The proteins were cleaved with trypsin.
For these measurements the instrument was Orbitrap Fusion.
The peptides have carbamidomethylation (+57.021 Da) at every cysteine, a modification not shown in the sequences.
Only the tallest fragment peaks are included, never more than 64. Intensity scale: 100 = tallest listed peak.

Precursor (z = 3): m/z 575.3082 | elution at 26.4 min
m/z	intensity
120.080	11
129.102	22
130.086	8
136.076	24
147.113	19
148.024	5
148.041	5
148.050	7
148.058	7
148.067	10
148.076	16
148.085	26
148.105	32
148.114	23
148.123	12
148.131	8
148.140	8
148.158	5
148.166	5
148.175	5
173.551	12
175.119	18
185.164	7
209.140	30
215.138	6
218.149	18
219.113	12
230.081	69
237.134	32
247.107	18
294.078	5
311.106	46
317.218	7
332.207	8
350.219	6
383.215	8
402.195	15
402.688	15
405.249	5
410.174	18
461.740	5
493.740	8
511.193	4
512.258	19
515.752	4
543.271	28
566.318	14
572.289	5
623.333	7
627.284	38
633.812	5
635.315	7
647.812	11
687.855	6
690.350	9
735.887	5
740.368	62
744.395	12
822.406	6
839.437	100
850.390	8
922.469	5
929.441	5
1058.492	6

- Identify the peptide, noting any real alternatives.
  * HVIESSFDKNHIVAK: almost certain

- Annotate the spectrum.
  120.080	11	Imm-F
129.102	22	y1-H2O
130.086	8	y1-NH3
136.076	24	?
147.113	19	y1
148.024	5	?
148.041	5	?
148.050	7	?
148.058	7	?
148.067	10	?
148.076	16	?
148.085	26	?
148.105	32	?
148.114	23	?
148.123	12	?
148.131	8	?
148.140	8	?
148.158	5	?
148.166	5	?
148.175	5	?
173.551	12	?
175.119	18	?
185.164	7	?
209.140	30	a2
215.138	6	?
218.149	18	y2
219.113	12	?
230.081	69	?
237.134	32	b2
247.107	18	?
294.078	5	?
311.106	46	?
317.218	7	y3
332.207	8	b3-H2O
350.219	6	b3
383.215	8	?
402.195	15	?
402.688	15	?
405.249	5	y7++
410.174	18	?
461.740	5	?
493.740	8	?
511.193	4	?
512.258	19	?
515.752	4	?
543.271	28	?
566.318	14	?
572.289	5	?
623.333	7	y11++
627.284	38	?
633.812	5	?
635.315	7	b6-H2O
647.812	11	b11++
687.855	6	y12++
690.350	9	?
735.887	5	y13-NH3++
740.368	62	?
744.395	12	y13++
822.406	6	?
839.437	100	?
850.390	8	?
922.469	5	?
929.441	5	?
1058.492	6	?

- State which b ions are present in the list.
  b2, b3 and b11.